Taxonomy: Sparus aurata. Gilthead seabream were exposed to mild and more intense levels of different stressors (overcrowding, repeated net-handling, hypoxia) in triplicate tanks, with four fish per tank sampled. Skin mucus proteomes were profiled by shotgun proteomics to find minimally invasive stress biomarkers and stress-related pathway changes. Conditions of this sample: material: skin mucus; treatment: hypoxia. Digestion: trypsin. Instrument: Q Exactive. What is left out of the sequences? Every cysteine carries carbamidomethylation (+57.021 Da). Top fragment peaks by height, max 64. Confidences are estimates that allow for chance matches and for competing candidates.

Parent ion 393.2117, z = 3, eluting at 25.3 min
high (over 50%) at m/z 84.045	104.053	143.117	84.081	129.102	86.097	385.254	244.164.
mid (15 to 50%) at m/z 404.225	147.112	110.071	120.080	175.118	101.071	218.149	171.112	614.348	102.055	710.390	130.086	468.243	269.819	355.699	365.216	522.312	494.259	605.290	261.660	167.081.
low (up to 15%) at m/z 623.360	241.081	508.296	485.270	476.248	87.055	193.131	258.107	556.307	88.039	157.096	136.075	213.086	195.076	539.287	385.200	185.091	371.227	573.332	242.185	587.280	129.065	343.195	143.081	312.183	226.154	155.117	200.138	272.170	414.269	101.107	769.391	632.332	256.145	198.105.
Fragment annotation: 147.112: y1, 218.149: y2, 365.216: y3, 494.259: y4, 242.185: b2, 371.227: b3, 485.270: b4, 556.307: b5, 129.102: y1-H2O, 130.086: y1-NH3, 200.138: y2-H2O, 476.248: y4-H2O, 605.290: y5-NH3, 468.243: b4-NH3, 101.107: a1, 84.045: immonium E-H2O, 84.081: immonium K-NH3, 86.097: immonium L/I, 87.055: immonium N, 101.071: immonium Q, 102.055: immonium E, 120.080: immonium F
Ranking:
  KLENAQEFAK - 99%
Mods: none | Elemental formula: C52H84N14O17 | Calculated monoisotopic mass: 1176.6139 Da | Error: -0.5 ppm | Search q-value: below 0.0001 | From protein: Trans-1,2-dihydrobenzene-1,2-diol dehydrogenase (LOC115580858, A0A671VNL1) | Residues: 76-85 | Measured neutral mass: 1176.613 Da